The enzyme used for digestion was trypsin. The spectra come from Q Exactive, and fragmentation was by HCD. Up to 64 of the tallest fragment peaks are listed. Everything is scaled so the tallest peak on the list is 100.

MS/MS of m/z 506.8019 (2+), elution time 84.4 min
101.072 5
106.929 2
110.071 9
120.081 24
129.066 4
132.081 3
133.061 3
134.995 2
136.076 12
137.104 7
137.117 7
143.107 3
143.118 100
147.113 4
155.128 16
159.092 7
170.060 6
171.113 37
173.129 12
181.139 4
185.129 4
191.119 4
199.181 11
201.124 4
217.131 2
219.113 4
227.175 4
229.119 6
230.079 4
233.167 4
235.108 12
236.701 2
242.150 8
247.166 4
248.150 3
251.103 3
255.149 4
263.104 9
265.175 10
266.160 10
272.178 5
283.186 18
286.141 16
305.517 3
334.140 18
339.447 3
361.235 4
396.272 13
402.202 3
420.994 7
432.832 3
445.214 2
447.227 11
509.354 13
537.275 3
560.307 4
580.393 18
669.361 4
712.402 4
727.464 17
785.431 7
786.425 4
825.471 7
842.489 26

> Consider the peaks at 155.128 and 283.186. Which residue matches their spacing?
Between the peaks lies a gap of 128.058, matching glutamine (Q), for which the residue mass is 128.059.

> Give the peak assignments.
155.128 y1 +K(+8.01); 283.186 y2 +Q; 396.272 y3 +L; 509.354 y4 +L; 580.393 y5 +A; 727.464 y6 +F; 842.489 y7 +D; 171.113 b2 +GL; 286.141 b3 +D; 137.117 y1-H2O; 265.175 y2-H2O; 266.160 y2-NH3; 825.471 y7-NH3; 712.402 b7-H2O; 143.118 a2; 185.129 int. AL; 191.119 int. FA-CO; 199.181 int. LL-CO; 201.124 int. LD-CO; 219.113 int. FA; 227.175 int. LL; 229.119 int. LD; 235.108 int. DF-CO; 242.150 int. LQ; 263.104 int. DF; 334.140 int. DFA; 447.227 int. LDFA; 101.072 immonium Q; 120.081 immonium F

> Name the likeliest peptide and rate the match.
{"GLDFALLQK(+8.01)": "99%"}

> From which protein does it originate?
Protein Red (IK, Q13123), residues 165 to 173.

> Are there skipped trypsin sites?
Zero.

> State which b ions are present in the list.
b2 and b3.